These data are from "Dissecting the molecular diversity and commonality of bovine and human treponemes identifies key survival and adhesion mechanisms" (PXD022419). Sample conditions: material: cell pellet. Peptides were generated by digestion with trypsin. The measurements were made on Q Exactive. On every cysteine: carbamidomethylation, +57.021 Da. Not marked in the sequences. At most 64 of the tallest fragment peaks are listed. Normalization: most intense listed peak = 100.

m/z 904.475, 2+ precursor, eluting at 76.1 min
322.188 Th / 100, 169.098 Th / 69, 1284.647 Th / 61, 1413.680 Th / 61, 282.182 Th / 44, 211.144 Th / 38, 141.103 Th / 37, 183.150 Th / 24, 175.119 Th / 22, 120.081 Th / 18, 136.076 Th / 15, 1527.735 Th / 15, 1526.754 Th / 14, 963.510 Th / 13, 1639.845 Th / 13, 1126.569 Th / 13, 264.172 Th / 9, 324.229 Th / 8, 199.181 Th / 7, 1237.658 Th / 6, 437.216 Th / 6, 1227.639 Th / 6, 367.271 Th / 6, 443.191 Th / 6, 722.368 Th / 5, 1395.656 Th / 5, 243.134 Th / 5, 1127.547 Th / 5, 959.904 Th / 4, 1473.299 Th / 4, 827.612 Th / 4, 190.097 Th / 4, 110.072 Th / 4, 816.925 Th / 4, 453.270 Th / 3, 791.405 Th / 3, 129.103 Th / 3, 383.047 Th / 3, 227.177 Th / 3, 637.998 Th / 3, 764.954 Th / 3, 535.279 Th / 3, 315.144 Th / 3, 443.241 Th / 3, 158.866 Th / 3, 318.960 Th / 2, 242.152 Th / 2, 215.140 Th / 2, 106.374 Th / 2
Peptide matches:
1. APLIEGTYLQWVDFR - firm, 99%
PTMs: none
Molecular formula: C86H126N20O23
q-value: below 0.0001
Precursor neutral mass: 1806.935 Da
Fragment annotation:
mz,ion
120.08,immonium F
136.08,immonium Y
141.10,a2
169.10,b2
175.12,y1
183.15,int. PL-CO
199.18,int. LI-CO
211.14,int. PL
215.14,int. IE-CO
227.18,int. LI
242.15,int. LQ
243.13,int. IE
264.17,b3-H2O
282.18,b3
315.14,int. QW
322.19,y2
324.23,int. PLI
437.22,y3
453.27,int. PLIE
722.37,y5
963.51,y7
1126.57,y8
1227.64,y9
1284.65,y10
1395.66,y11-H2O
1413.68,y11
1526.75,y12
1639.85,y13